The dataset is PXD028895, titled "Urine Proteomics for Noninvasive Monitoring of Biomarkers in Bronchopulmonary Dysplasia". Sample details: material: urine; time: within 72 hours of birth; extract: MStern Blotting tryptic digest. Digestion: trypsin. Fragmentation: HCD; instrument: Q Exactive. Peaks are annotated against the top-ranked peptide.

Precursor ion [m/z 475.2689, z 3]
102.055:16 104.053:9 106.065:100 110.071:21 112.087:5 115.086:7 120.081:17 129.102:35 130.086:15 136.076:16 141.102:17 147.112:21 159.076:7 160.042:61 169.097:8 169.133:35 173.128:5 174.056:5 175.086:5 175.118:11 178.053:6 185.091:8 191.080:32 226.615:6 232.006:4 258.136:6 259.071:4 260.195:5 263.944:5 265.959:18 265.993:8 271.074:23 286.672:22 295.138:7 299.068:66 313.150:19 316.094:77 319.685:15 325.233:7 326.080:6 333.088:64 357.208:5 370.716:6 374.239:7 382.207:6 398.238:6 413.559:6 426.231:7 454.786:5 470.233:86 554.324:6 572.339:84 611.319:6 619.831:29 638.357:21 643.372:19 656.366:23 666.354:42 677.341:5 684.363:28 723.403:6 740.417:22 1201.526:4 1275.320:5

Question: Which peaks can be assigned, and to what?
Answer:
mz,ion
147.112,y1
260.195,y2
374.239,y3
572.339,y5
286.672,y5^2
643.372,y6
740.417,y7
370.716,y7^2
684.363,b6
129.102,y1-H2O
130.086,y1-NH3
357.208,y3-NH3
554.324,y5-H2O
723.403,y7-NH3
470.233,b4-H2O
666.354,b6-H2O
382.207,b7-H2O^2
102.055,a1
656.366,a6
295.138,int. PTN-H2O
313.150,int. PTN
426.231,int. PTNL
112.087,imm. R-NH3

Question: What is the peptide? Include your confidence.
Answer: ETTRPVPAPTNLK (0.99)

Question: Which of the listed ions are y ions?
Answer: y1, y2, y3, y5, y6 and y7.